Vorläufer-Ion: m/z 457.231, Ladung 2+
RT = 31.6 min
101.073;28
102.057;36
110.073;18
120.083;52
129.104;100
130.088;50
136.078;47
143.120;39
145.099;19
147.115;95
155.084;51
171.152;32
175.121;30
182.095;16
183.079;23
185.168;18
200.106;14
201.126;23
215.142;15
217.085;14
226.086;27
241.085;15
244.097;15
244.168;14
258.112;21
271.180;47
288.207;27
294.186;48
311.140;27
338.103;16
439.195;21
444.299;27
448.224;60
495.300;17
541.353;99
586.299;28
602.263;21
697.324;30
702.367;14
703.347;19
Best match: QAQEYFK
Estimated confidence: 0.70
Peak labels: [(147.115, "y1"), (448.224, "parent-H2O++"), (120.083, "imm. F"), (130.088, "y1-NH3"), (294.186, "y2"), (136.078, "imm. Y"), (697.324, "y5-NH3"), (101.073, "a1"), (311.140, "b3-NH3"), (183.079, "b2-NH3"), (439.195, "b4-H2O"), (602.263, "b5-H2O"), (182.095, "b2-H2O"), (200.106, "b2")]

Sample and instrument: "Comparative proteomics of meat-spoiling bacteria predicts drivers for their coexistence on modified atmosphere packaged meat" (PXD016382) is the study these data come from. The sample: material: bacterial cells; medium: meat simulation medium; time: exponential growth phase. The peptides come from proteins digested with trypsin. Acquisition details: instrument Q Exactive HF-X, fragmentation HCD.